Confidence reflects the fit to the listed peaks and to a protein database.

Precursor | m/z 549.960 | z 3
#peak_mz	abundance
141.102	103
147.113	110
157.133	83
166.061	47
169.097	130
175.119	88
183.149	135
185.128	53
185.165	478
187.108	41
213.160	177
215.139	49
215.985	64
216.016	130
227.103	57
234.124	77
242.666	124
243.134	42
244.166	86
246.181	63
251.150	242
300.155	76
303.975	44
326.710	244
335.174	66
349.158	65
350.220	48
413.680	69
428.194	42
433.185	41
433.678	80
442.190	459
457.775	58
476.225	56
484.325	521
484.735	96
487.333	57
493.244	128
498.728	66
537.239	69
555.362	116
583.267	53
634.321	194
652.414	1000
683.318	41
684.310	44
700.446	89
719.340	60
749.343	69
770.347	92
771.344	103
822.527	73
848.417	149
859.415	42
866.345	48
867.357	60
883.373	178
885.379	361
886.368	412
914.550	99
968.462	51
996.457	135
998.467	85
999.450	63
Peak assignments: y6 652.414, y4 484.325, int IV-CO 185.165, b7 2+ 442.190, y6 2+ 326.710, b7 883.373, int IV 213.160, b8 996.457, int PA 169.097, y4 2+ 242.666, y5 555.362, int PA-CO 141.102, y1 175.119, b7-NH3 2+ 433.678, int EGL 300.155, y8 822.527, b6 2+ 413.680, b8 2+ 498.728, b5 2+ 349.158, b4 583.267, a8 968.462, b7-NH3 866.345, b3-H2O 428.194, b7-H2O 2+ 433.185
Call: C[Carbamidomethyl]K[Carboxymethyl]VHNEGLPAPIVR [more likely than not]
Precursor neutral mass: 1646.858 Da

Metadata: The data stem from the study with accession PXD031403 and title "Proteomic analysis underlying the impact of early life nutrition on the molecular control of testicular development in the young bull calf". The sample comes from Bos taurus. Conditions of this sample: material: testes parenchyma. The digesting enzyme was trypsin. Mass spectrometer: Q Exactive. Fragmentation method: HCD.